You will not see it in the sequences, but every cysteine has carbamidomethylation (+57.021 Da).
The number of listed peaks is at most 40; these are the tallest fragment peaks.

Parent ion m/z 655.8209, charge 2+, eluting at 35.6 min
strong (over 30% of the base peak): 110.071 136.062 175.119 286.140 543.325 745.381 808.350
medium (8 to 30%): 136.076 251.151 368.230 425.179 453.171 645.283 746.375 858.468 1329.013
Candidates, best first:
1) DAEHLSDGTPLR 90%
Theoretical neutral mass: 1309.6262 Da | Error: +0.8 ppm | Explained intensity: 51% | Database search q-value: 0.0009 | Precursor neutral mass: 1309.627 Da | Stretches of unproven order: D1-H4, S6-D7, G8-L11
Interpreted peaks:
- imm. H, 110.071
- y1, 175.119
- int HL, 251.151
- y3-17, 368.230
- a4, 425.179
- b4, 453.171
- y5, 543.325
- y7, 745.381
- y8, 858.468

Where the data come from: The sample originates from Klebsiella pneumoniae. Phosphoproteomics of bacteria using a phosphopeptide enrichment protocol designed to identify over 1000 phosphopeptides from a single bacterial sample, used to define serine/threonine phosphorylation motifs. Conditions of this sample: extract: phosphopeptide enrichment. Enzyme used for proteolysis: trypsin. Spectra were acquired on TripleTOF 5600.